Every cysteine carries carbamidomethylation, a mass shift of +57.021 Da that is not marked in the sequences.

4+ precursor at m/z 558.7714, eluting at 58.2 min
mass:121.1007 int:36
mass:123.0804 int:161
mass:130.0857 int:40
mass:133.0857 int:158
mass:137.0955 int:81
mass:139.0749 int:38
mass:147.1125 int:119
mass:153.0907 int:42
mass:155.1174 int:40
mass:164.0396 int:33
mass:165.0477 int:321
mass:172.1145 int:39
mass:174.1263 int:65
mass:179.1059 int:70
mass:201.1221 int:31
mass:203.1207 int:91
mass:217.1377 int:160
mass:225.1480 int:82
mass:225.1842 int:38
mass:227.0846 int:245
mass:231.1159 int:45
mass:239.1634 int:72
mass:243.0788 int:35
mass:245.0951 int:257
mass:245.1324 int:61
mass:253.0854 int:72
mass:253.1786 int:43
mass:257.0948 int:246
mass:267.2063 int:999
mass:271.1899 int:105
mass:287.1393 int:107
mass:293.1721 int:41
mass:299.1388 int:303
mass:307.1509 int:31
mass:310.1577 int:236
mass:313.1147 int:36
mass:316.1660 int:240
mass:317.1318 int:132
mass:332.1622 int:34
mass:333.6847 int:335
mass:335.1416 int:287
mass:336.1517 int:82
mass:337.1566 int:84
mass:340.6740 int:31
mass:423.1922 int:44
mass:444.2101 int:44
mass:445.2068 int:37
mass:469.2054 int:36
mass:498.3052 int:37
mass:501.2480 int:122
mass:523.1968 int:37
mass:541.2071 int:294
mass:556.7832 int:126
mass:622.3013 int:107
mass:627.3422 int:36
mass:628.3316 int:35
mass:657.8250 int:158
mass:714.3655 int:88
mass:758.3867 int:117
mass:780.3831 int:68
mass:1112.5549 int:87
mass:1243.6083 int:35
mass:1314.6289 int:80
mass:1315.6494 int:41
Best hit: AGDSLMVMIAMK[+226.0776]MEHTIK [40%]
Precursor neutral mass: 2231.056 Da
Peak identities: y9++ 657.8250, y7++ 556.7832, y1 147.1125, y6 758.3867, y8++ 622.3013, y10++ 714.3655, y7 1112.5549, y9 1314.6289, b5 444.2101, y1-NH3 130.0857, y4 498.3052, y5 627.3422, b4-H2O 313.1147, y8 1243.6083

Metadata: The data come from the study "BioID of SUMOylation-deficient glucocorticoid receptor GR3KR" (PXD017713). Derived from Homo sapiens. The protease here was trypsin. How were the spectra acquired? On LTQ Orbitrap Elite, using HCD.